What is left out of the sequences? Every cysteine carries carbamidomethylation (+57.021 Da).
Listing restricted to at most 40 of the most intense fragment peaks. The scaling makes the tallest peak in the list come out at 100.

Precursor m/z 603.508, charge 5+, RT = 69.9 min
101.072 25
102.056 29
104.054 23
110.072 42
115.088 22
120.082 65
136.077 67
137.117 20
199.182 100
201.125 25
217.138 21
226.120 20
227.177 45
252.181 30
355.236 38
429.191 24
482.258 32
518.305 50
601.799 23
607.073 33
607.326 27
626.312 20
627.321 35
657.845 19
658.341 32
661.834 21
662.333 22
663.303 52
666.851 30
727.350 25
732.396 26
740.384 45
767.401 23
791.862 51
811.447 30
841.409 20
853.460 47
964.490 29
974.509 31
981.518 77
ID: QKHPEKDLDQLVEMANYYALSHQQK 0.90
Explained intensity: 35% | Cleavages seen: 7 of 24 | Protein: Sodium/calcium exchanger 3 (SLC8A3, P57103) | Taxon: Homo sapiens | Measured neutral mass: 3012.504 Da
Labelled peaks: 101.072: a1; 102.056: imm(E); 104.054: imm(M); 110.072: imm(H); 136.077: imm(Y); 601.799: b10-NH3++; 626.312: y10++; 627.321: y5; 657.845: b11-H2O++; 658.341: b11-NH3++; 661.834: y11++; 662.333: y11++ M+1; 666.851: b11++; 727.350: y12++; 811.447: y7; 841.409: y14++; 974.509: y8

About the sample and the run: The specimen is from Homo sapiens. Sample details: extract: whole proteome; method: triplex SILAC (light/medium/heavy), basic reversed-phase fractionation, Q Exactive; silac mix: light DMSO, medium lenalidomide 1 uM, heavy lenalidomide 10 uM; fraction: 16. Digested with trypsin. Fragmented using HCD.